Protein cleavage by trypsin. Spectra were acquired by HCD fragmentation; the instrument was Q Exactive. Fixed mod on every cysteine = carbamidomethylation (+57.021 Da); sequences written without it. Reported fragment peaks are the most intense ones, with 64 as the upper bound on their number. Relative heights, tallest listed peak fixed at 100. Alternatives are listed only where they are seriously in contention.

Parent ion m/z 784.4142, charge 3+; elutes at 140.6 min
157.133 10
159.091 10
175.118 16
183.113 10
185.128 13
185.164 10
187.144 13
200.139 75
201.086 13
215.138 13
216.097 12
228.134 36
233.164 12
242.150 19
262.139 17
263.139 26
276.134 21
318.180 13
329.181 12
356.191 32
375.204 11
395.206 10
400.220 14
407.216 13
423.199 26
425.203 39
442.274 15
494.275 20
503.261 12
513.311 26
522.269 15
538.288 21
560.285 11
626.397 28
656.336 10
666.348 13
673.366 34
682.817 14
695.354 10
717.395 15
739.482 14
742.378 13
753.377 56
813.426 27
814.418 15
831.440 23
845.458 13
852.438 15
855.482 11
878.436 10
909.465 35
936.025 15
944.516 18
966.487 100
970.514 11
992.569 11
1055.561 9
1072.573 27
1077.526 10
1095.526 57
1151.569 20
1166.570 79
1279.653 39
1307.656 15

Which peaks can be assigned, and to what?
[(966.487, "y9"), (1166.570, "y11"), (200.139, "a2"), (1095.526, "y10"), (753.377, "y6"), (425.203, "y3"), (1279.653, "y12"), (228.134, "b2"), (909.465, "y8"), (673.366, "b6"), (356.191, "b3"), (1072.573, "b10"), (813.426, "b8-H2O"), (831.440, "b8"), (276.134, "QF internal"), (538.288, "y4"), (242.150, "IQ internal"), (944.516, "b9"), (262.139, "y2"), (852.438, "y7"), (814.418, "b8-NH3"), (400.220, "SALQ internal"), (201.086, "AE internal"), (318.180, "FGI internal"), (742.378, "b7-H2O"), (666.348, "y5"), (185.128, "AL internal"), (329.181, "SQI internal"), (503.261, "b4"), (216.097, "SQ internal"), (560.285, "b5"), (157.133, "AL-CO internal"), (656.336, "b6-NH3"), (1077.526, "y10-H2O"), (695.354, "y13-H2O(2+)"), (1055.561, "b10-NH3")]

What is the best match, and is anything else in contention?
  NIQFGISALQIAEGGVSQIYDK [99%]